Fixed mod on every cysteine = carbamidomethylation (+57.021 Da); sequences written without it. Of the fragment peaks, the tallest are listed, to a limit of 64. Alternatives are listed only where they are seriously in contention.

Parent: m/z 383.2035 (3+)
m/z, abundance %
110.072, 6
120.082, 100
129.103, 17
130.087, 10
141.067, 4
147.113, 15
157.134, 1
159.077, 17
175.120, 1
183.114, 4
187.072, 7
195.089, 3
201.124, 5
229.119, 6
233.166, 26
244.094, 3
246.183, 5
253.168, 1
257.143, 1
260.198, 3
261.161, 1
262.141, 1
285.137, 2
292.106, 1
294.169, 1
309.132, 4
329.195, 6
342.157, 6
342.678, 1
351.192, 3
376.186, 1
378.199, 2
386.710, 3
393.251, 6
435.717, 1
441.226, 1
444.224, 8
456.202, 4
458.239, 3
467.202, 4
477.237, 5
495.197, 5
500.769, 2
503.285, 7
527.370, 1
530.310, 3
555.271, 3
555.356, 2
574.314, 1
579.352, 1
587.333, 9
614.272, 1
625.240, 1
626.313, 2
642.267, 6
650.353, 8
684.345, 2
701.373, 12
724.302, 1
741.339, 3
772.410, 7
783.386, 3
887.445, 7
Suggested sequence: FLDANGHFVK [0.99]
Modifications: none | Molecular formula: C54H78N14O14 | Calculated monoisotopic mass: 1146.5822 Da | Precursor mass error: +5.6 ppm | Intensity explained: 79% | Cleavages seen: 9 of 9 | Protein match: Cytochrome P450 2W1 (CYP2W1, Q8TAV3) | Position in protein: 410-419 | Protein's organism: Homo sapiens | Measured neutral mass: 1146.589 Da | Residues the ladder does not order: none
Fragment assignments: 110.072 = H immonium, 120.082 = F immonium, 129.103 = y1-H2O, 130.087 = y1-NH3, 147.113 = y1, 159.077 = internal DA-CO, 187.072 = internal DA, 195.089 = internal GH, 201.124 = internal LD-CO, 229.119 = internal LD, 233.166 = a2, 246.183 = y2, 257.143 = y4-NH3^2+, 261.161 = b2, 285.137 = internal HF, 294.169 = y5^2+, 309.132 = internal NGH, 342.157 = internal GHF, 342.678 = y6-NH3^2+, 351.192 = y6^2+, 376.186 = b3, 378.199 = y7-NH3^2+, 386.710 = y7^2+, 393.251 = y3, 435.717 = y8-NH3^2+, 441.226 = internal GHFV, 444.224 = y8^2+, 456.202 = internal NGHF, 500.769 = y9^2+, 530.310 = y4, 587.333 = y5, 684.345 = y6-NH3, 701.373 = y6, 772.410 = y7, 887.445 = y8

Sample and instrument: Material from Homo sapiens was analysed. Peptide fragmentation: HCD.